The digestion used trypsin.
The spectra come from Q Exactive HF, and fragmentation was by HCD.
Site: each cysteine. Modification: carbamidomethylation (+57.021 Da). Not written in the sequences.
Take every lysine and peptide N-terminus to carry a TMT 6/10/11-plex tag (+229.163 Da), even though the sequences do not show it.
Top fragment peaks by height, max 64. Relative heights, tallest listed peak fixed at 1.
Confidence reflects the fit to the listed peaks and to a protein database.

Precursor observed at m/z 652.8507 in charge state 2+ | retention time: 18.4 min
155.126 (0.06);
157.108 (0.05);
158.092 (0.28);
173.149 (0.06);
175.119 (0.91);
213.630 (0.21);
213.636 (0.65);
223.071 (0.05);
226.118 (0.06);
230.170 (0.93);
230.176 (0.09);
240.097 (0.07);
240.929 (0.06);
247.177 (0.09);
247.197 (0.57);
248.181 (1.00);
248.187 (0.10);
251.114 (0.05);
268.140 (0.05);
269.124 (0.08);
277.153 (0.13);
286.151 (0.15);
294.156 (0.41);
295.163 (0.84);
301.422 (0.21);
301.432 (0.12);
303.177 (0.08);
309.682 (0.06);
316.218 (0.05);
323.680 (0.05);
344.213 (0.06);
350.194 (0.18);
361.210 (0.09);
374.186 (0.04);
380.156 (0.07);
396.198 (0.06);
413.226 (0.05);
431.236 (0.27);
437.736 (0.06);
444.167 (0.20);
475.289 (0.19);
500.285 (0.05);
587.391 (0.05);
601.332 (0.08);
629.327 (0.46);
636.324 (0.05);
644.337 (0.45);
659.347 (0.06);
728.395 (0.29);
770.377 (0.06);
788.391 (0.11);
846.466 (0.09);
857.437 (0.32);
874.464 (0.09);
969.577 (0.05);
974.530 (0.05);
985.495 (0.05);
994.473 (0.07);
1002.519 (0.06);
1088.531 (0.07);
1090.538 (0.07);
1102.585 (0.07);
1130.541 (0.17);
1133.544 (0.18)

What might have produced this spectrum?
#1 MREVEQQR	99%

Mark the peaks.
157.108 → y1-H2O
158.092 → y1-NH3
175.119 → y1
230.170 → intact tag
286.151 → y2-NH3
303.177 → y2
361.210 → b1
413.226 → y3-H2O
431.236 → y3
437.736 → b5^2+
500.285 → b2-NH3
629.327 → b3-NH3
644.337 → precursor-NH3^2+
659.347 → y5
728.395 → b4-NH3
770.377 → y6-H2O
788.391 → y6
846.466 → a5
857.437 → b5-NH3
874.464 → b5
974.530 → a6
985.495 → b6-NH3
1002.519 → b6

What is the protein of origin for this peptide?
Protein bassoon (Bsn, O88737), residues 1069 to 1076.

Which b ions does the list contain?
b1, b5 and b6.

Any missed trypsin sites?
After R2; 1 in total.